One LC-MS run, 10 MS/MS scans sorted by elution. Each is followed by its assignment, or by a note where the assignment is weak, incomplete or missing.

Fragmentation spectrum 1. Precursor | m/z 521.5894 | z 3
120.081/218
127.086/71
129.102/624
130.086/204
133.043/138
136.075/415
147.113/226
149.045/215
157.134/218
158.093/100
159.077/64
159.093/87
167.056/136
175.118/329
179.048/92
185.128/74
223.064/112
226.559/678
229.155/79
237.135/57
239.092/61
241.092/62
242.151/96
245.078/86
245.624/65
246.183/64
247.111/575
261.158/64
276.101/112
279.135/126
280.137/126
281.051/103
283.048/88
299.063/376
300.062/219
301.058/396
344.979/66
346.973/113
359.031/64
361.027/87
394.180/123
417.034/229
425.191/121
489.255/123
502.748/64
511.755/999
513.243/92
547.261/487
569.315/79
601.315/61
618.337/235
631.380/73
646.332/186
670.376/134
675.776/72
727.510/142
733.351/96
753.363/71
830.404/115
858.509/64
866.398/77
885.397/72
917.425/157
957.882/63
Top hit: RFEGGVSC[Carbamidomethyl]TWHVK (confidence 0.99)
PTMs: carbamidomethylation on C8 | Error: +0.2 ppm | From protein: DUF861 domain-containing protein (CBS1_03055, A0ABX5QQT1) | Location: 66-78 | Precursor neutral mass: 1561.746 Da | Peptide ends: one end was not made by the enzyme
Identified fragments: {"120.081": "imm. F", "129.102": "y1-H2O", "130.086": "y1-NH3", "133.043": "imm. C(cam)", "147.113": "y1", "159.093": "imm. W", "229.155": "y2-NH3", "245.624": "b4²⁺", "246.183": "y2", "547.261": "b5", "569.315": "y4", "618.337": "a6", "646.332": "b6", "670.376": "y5", "733.351": "b7", "830.404": "y6", "917.425": "y7"}

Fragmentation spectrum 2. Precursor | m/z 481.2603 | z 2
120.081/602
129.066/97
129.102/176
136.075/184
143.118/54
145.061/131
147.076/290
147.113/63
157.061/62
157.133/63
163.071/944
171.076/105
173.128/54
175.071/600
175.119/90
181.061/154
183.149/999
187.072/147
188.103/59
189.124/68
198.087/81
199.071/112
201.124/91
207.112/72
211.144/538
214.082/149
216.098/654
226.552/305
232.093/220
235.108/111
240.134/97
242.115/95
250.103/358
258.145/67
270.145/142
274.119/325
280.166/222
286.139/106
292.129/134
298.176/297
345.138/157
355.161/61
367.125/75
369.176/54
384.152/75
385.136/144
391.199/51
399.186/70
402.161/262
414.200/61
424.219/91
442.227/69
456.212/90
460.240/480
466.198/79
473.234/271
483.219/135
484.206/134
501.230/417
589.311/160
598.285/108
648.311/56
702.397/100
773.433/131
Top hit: STAISPMVR (confidence 0.85)
PTMs: none | Error: -0.2 ppm | From protein: DegV family protein (CBS1_00640, A0ABX5QPT9) | Location: 127-135 | Precursor neutral mass: 960.506 Da | Peptide ends: one end was not made by the enzyme
Identified fragments: {"171.076": "b2-H2O", "175.119": "y1", "242.115": "b3-H2O", "442.227": "b5-H2O", "460.240": "b5", "589.311": "y5", "702.397": "y6", "773.433": "y7"}

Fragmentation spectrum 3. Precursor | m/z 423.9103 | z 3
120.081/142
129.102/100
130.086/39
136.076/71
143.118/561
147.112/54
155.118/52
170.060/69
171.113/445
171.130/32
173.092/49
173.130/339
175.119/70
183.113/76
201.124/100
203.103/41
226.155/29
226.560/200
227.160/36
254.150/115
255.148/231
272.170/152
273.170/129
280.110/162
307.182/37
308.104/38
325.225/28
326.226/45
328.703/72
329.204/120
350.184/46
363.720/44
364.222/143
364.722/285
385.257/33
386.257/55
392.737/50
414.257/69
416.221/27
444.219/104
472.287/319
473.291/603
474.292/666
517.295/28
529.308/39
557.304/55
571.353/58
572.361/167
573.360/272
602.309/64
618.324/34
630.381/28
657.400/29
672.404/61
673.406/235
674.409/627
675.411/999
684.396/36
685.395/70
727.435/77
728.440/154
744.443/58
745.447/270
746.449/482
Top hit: RTGELPVGDVVK (confidence 0.40)
Precursor neutral mass: 1268.709 Da
Identified fragments: {"129.102": "y1-H2O", "130.086": "y1-NH3", "147.112": "y1", "173.130": "y3²⁺", "444.219": "b4", "517.295": "y5", "529.308": "a5", "557.304": "b5"}

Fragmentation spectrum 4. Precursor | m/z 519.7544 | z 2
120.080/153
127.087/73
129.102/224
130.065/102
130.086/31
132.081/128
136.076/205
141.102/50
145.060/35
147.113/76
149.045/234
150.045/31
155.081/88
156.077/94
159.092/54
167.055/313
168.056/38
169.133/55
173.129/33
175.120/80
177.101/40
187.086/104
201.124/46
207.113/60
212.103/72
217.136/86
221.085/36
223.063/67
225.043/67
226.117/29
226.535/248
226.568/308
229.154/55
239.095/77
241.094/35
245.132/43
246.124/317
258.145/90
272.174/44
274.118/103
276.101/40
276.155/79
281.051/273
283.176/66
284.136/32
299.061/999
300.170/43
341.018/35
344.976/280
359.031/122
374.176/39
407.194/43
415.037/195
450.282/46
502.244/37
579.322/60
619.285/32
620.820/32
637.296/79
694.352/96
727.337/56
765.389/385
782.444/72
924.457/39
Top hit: SWADEFRK (confidence 0.90)
PTMs: none | Error: +1.2 ppm | From protein: Pyruvate, phosphate dikinase (CBS1_01605, A0ABX5QQD2) | Location: 532-539 | Precursor neutral mass: 1037.494 Da | Peptide ends: one end was not made by the enzyme
Identified fragments: {"120.080": "imm. F", "129.102": "y1-H2O", "130.086": "y1-NH3", "147.113": "y1", "159.092": "imm. W", "246.124": "a2", "274.118": "b2", "450.282": "y3", "579.322": "y4", "694.352": "y5", "765.389": "y6"}

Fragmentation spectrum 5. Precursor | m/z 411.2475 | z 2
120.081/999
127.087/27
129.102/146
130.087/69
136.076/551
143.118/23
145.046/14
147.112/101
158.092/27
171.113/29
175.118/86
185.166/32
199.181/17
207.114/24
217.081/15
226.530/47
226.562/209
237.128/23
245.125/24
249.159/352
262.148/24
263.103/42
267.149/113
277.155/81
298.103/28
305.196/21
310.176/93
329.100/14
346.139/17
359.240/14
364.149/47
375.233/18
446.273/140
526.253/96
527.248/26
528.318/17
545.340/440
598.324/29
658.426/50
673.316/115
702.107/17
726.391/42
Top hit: YIVAISR (confidence 0.99)
PTMs: none | Error: -0.3 ppm | Precursor neutral mass: 820.480 Da | Peptide ends: one end was not made by the enzyme
Identified fragments: {"136.076": "imm. Y", "143.118": "VA-CO internal", "158.092": "y1-NH3", "171.113": "VA internal", "175.118": "y1", "245.125": "y2-NH3", "249.159": "a2", "262.148": "y2", "277.155": "b2", "375.233": "y3", "446.273": "y4", "528.318": "y5-NH3", "545.340": "y5", "658.426": "y6"}

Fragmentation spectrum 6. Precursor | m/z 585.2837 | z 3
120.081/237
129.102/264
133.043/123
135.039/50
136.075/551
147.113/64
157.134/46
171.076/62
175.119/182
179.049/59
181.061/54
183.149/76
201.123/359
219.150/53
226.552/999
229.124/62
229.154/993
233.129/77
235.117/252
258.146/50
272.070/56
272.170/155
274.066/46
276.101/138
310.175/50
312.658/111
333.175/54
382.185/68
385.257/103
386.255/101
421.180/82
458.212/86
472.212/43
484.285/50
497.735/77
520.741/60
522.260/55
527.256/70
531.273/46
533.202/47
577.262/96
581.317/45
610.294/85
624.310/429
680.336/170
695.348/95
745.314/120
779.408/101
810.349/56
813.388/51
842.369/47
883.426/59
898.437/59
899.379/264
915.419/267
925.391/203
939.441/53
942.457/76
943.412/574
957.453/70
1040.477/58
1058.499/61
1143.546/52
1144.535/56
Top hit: DIPHFPYSTAPGHEGK selected as M+1 (confidence 0.99)
PTMs: none | From protein: Purine nucleoside phosphorylase (CBS1_02100, A0ABX5QQL9) | Location: 47-62 | Precursor neutral mass: 1752.829 Da (M+1 peak)
Identified fragments: {"120.081": "imm. F", "129.102": "y1-H2O", "136.075": "imm. Y", "147.113": "y1", "201.123": "a2", "312.658": "y6²⁺", "333.175": "y3", "382.185": "PHF internal", "421.180": "PGHE internal", "520.741": "b9-H2O²⁺", "527.256": "y5", "610.294": "b5", "624.310": "y6", "695.348": "y7", "883.426": "y9", "939.441": "b8-H2O", "957.453": "b8", "1040.477": "b9-H2O", "1058.499": "b9", "1143.546": "y11"}

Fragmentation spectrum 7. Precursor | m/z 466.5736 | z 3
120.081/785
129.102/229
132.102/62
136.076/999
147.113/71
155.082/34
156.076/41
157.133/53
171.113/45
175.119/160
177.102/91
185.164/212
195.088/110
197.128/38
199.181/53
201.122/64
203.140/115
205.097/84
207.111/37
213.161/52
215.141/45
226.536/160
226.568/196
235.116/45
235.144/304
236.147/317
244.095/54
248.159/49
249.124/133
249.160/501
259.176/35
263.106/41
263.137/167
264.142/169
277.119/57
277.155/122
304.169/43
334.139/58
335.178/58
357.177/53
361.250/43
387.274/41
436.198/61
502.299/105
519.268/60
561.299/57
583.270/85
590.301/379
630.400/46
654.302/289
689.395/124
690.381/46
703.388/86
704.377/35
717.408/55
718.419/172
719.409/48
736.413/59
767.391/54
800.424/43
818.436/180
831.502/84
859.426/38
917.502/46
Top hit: FEGFVEGDITRK (confidence 0.95)
PTMs: none | Error: +0.2 ppm | From protein: LysM peptidoglycan-binding domain-containing protein (CBS1_02480, A0ABX5QQW4) | Location: 372-383 | Precursor neutral mass: 1396.699 Da | Peptide ends: one end was not made by the enzyme
Identified fragments: {"120.081": "imm. F", "129.102": "y1-H2O", "147.113": "y1", "249.124": "a2", "259.176": "y4²⁺", "277.119": "b2", "334.139": "b3", "561.299": "y10²⁺", "689.395": "y6", "800.424": "y7-H2O", "818.436": "y7", "917.502": "y8"}

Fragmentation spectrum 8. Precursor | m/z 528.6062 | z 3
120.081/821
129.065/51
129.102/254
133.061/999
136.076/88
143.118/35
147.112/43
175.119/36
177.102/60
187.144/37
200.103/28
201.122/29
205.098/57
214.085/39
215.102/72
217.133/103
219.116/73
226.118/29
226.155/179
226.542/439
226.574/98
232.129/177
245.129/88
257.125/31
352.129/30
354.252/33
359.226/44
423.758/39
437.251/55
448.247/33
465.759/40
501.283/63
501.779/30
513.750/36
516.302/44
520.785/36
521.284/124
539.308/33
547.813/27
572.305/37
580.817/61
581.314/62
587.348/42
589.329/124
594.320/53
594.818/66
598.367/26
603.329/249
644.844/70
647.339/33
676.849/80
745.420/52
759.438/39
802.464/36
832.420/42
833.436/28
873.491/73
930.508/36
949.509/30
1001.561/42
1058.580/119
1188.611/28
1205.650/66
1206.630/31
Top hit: KPKPFFGAQGFM[Oxidation]VN (confidence 0.99)
PTMs: oxidation on M12 | Error: +0.1 ppm | From protein: Maltose ABC transporter substrate-binding protein (CBS1_02385, A0ABX5QQG3) | Location: 275-288 | Precursor neutral mass: 1582.797 Da | Peptide ends: one end was not made by the enzyme
Identified fragments: {"120.081": "imm. F", "129.065": "GA internal", "133.061": "y1", "177.102": "FG-CO internal", "200.103": "AQ internal", "205.098": "FG internal", "215.102": "y2-NH3", "217.133": "PF-CO internal", "226.155": "b2", "232.129": "y2", "245.129": "PF internal", "257.125": "GAQ internal", "354.252": "b3", "437.251": "b8²⁺", "501.283": "b9²⁺", "520.785": "b10-H2O²⁺", "521.284": "b10-NH3²⁺", "594.320": "b11-H2O²⁺", "594.818": "b11-NH3²⁺", "598.367": "b5", "603.329": "b11²⁺", "676.849": "b12²⁺", "802.464": "b7", "873.491": "b8", "1001.561": "b9", "1058.580": "b10", "1188.611": "b11-NH3", "1205.650": "b11"}

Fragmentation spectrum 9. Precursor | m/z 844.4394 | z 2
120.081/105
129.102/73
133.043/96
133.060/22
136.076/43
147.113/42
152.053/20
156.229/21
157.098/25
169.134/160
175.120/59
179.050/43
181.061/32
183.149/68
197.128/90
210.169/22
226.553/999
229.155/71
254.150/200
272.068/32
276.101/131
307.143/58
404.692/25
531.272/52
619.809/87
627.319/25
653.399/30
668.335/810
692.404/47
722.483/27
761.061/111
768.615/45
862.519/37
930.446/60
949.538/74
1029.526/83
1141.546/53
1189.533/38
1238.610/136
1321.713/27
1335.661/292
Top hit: GVPVPPGFTISTEVC[Carbamidomethyl]K (confidence 0.90)
PTMs: carbamidomethylation on C15 | Error: -0.5 ppm | From protein: Pyruvate, phosphate dikinase (CBS1_01605, A0ABX5QQD2) | Location: 38-53 | Precursor neutral mass: 1686.864 Da | Peptide ends: one end was not made by the enzyme
Identified fragments: {"120.081": "imm. F", "129.102": "a2", "133.043": "imm. C(cam)", "147.113": "y1", "157.098": "b2", "169.134": "VP-CO internal", "197.128": "VP internal", "254.150": "b3", "307.143": "y2", "619.809": "y11²⁺", "668.335": "y12²⁺", "1141.546": "y10", "1238.610": "y11", "1335.661": "y12"}

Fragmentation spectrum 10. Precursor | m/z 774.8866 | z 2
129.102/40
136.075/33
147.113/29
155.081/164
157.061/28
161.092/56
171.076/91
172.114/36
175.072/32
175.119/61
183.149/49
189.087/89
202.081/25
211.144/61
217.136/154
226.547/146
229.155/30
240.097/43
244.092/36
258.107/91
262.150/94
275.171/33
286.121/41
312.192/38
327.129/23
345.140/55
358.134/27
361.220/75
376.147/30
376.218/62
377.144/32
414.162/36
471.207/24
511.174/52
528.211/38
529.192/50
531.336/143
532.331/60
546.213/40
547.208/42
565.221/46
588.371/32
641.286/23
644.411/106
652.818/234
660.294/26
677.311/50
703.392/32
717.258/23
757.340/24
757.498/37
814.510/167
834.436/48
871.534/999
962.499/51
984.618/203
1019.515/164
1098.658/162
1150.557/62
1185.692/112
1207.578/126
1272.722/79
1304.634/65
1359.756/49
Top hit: MIPGMGGAMDLVTGAK (confidence 0.99)
PTMs: none | Error: +4.9 ppm | From protein: CoA transferase subunit B (CBS1_00050, A0AAE5XDL9) | Location: 121-136 | Precursor neutral mass: 1547.759 Da
Identified fragments: {"129.102": "y1-H2O", "147.113": "y1", "217.136": "a2", "275.171": "y3", "286.121": "PGM internal", "376.218": "y4", "588.371": "y6", "652.818": "y14²⁺", "703.392": "y7", "834.436": "y8", "962.499": "y10", "1019.515": "y11", "1150.557": "y12", "1207.578": "y13", "1304.634": "y14"}

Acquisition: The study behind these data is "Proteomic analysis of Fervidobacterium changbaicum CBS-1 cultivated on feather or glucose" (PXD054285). Derived from Fervidobacterium changbaicum. Comparative shotgun proteomics of the thermophilic bacterium Fervidobacterium changbaicum CBS-1 grown anaerobically on chicken feather or glucose as sole carbon source. Cellular proteome and exoproteome were analysed to find enzymes involved in feather keratin degradation. The sample: strain: CBS-1; genome: CP026721. Proteins were subjected to digestion with trypsin. The instrument in this experiment was Orbitrap Exploris 480.